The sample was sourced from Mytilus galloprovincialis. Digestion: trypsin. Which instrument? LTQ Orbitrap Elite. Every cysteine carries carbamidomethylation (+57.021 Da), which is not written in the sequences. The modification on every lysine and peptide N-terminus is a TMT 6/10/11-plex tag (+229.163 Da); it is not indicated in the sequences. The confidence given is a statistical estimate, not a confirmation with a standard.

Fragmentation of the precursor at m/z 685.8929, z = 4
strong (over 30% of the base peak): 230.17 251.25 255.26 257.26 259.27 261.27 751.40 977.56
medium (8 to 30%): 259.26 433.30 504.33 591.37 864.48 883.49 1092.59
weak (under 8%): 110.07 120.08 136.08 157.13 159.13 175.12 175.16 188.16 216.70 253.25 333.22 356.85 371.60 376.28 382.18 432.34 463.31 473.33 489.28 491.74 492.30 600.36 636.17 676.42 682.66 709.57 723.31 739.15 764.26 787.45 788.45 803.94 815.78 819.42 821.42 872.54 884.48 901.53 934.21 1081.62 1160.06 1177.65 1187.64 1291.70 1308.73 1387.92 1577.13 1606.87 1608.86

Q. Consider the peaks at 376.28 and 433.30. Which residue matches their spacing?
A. The distance between the peaks is 57.02, which fits the residue mass of glycine (G), 57.02.

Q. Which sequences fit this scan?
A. MKGSDISNKDLICSAGK
Match confidence: very strong, 99%

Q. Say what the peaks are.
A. 376.28 y1 +K, 433.30 y2 +G, 504.33 y3 +A, 591.37 y4 +S, 751.40 y5 +C, 864.48 y6 +I, 1092.59 y8 +DL, 489.28 b5^2, 1291.70 b8 +ISN, 333.22 a1, 230.17 whole tag

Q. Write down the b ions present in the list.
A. b5 and b8.

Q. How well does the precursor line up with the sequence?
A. Calc. m/z 685.8931, error -0.3 ppm.